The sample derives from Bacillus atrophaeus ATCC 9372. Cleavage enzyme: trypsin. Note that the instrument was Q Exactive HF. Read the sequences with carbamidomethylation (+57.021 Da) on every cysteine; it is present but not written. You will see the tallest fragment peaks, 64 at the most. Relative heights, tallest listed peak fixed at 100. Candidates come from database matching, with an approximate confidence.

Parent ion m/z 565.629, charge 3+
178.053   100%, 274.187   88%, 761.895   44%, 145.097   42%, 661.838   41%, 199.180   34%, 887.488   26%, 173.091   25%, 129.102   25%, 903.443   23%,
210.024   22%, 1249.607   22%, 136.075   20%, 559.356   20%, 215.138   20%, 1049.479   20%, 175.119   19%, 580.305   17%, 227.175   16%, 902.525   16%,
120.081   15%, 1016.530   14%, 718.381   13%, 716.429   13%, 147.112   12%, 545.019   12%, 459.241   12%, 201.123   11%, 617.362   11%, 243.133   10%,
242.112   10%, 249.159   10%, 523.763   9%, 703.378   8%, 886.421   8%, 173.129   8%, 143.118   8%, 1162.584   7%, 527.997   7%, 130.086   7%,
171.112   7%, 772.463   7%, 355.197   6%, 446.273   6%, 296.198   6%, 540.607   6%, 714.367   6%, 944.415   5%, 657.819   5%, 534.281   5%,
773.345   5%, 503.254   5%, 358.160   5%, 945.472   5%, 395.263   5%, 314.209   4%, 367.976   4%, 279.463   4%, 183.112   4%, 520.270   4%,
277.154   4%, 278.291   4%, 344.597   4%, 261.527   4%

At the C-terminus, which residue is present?
Arginine, R.

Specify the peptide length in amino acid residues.
It contains 15 residues.

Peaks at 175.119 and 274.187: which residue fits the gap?
The peaks are 99.068 apart, matching valine (V) with residue mass 99.068.

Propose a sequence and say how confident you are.
TASLYIEGVSERDVR
Estimated confidence: 99%

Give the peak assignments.
136.075 immonium Y | 145.097 a2 | 173.091 b2 | 175.119 y1 | 242.112 b3-H2O | 274.187 y2 | 355.197 b4-H2O | 459.241 y8++ | 523.763 y9++ | 580.305 y10++ | 661.838 y11++ | 718.381 y12++ | 761.895 y13++

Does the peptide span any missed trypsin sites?
1 in total, after R12.

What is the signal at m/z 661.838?
m/z 661.838 is labelled y11++, which refers to the last 11 residues (YIEGVSERDVR), charge 2+.